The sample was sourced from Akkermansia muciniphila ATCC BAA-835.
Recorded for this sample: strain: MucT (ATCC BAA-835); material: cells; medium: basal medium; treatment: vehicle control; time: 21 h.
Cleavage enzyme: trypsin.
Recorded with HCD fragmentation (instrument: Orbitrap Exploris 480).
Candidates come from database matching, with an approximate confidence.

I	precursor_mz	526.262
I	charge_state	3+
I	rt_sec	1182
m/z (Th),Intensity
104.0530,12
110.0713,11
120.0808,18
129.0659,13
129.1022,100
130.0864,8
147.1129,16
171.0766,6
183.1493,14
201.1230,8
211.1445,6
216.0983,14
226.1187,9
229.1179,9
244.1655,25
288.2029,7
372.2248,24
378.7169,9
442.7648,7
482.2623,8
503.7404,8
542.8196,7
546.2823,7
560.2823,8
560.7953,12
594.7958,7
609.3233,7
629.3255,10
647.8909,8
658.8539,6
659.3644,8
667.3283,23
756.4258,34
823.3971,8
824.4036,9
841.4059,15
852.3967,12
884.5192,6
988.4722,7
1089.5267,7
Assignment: MKVETFET[Dehydrated]PQDAAK (0.25) or MKVETFE[Dehydrated]TPQDAAK (0.15)
Ions assigned (best match): y1-H2O at 129.1022, F immonium at 120.0808, y1 at 147.1129, y8 at 841.4059, M immonium at 104.0530, y6 at 629.3255, y8-H2O at 823.3971, y2-NH3 at 201.1230, y1-NH3 at 130.0864, y9 at 988.4722, y10 at 1089.5267